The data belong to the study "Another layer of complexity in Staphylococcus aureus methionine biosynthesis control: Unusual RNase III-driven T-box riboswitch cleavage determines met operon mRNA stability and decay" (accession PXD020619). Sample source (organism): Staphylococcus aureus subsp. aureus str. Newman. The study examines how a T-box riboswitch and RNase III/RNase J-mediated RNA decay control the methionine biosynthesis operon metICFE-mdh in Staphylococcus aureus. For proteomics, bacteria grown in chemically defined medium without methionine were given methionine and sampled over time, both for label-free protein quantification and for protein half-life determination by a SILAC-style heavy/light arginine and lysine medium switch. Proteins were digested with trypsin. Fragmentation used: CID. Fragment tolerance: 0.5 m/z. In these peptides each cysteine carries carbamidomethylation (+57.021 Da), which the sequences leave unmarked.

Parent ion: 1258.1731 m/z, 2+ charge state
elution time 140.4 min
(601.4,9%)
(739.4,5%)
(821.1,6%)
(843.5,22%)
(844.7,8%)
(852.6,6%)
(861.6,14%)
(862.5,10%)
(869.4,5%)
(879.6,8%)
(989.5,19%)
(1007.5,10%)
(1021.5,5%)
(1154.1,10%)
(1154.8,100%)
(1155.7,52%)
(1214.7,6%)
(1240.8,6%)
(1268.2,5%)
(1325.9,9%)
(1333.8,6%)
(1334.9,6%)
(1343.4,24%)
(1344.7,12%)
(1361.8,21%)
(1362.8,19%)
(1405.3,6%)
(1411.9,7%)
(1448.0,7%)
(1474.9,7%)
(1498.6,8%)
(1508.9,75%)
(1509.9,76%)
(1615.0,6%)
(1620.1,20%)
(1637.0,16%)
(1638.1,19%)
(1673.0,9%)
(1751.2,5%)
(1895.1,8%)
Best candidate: METLFSGIQPSGIPTIGNYIGALK[Label:13C(6)15N(2)] (prob. 90%)
Monoisotopic mass: 2514.3283 Da; Error: +1.3 ppm; Explained intensity: 74%; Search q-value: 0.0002; Precursor neutral mass: 2514.332 Da; Order not shown by the fragments: M1-L4, F5-I8, S11-I13, P14-I16, G17-K24
Peaks accounted for:
843.5  y8
844.7  y8 iso1
861.6  b8-H2O
862.5  b8-H2O iso1
879.6  b8
989.5  b9-H2O
1007.5  b9
1021.5  y20 2+
1154.8  y11
1155.7  y11 iso1
1333.8  a13
1361.8  b13
1362.8  b13 iso1
1411.9  y14
1508.9  y15
1509.9  y15 iso1
1637.0  y16
1638.1  y16 iso1
1673.0  b16